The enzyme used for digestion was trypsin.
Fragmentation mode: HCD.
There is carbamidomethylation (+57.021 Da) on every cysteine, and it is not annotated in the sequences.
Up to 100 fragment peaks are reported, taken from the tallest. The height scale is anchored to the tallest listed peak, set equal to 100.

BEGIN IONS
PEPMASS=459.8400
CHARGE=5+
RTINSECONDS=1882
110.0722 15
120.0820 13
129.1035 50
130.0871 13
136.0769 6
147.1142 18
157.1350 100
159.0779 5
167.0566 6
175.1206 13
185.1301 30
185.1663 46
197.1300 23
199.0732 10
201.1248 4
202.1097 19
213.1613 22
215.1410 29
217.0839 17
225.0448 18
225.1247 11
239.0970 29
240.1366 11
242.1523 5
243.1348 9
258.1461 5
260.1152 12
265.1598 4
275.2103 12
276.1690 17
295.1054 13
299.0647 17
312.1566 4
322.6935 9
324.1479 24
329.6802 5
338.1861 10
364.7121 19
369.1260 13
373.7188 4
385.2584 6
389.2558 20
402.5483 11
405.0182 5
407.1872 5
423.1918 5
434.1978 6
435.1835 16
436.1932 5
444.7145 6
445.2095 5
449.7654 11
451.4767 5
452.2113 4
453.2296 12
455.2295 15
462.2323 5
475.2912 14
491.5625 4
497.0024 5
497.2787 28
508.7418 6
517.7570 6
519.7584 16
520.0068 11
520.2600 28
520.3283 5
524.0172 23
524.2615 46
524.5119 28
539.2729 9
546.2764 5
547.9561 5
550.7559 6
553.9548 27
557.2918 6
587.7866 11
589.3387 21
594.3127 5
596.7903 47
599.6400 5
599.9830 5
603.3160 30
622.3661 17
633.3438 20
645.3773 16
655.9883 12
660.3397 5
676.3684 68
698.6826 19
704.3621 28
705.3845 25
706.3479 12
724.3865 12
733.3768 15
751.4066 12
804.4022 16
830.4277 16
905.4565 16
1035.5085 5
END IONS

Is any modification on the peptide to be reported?
No reportable modification.

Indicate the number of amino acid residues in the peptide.
It has 19 residues.

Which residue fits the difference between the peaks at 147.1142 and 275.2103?
The interval measures 128.0961 and matches lysine (K), residue mass 128.0950.

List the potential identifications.
ALQWHPDKNPDNKEFAEKK
Posterior probability: 99%

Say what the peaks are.
110.0722 is H immonium | 120.0820 is F immonium | 129.1035 is y1-H2O | 130.0871 is y1-NH3 | 147.1142 is y1 | 157.1350 is a2 | 185.1301 is b2 | 275.2103 is y2 | 402.5483 is y10³⁺ | 452.2113 is internal-QWH | 455.2295 is internal-PDKN | 475.2912 is y4 | 497.2787 is y8²⁺ | 546.2764 is y9-NH3²⁺ | 553.9548 is y14³⁺ | 594.3127 is b10²⁺ | 599.6400 is y15³⁺ | 603.3160 is y10²⁺ | 622.3661 is y5 | 660.3397 is y11²⁺ | 704.3621 is y17³⁺ | 724.3865 is y12²⁺ | 733.3768 is b6 | 751.4066 is y6 | 830.4277 is y14²⁺

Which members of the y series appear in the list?
y1, y2, y4, y5, y6, y8, y10, y11, y12, y14, y15 and y17.

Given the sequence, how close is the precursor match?
Since the calculated m/z is 459.8362, the error works out to +8.4 ppm.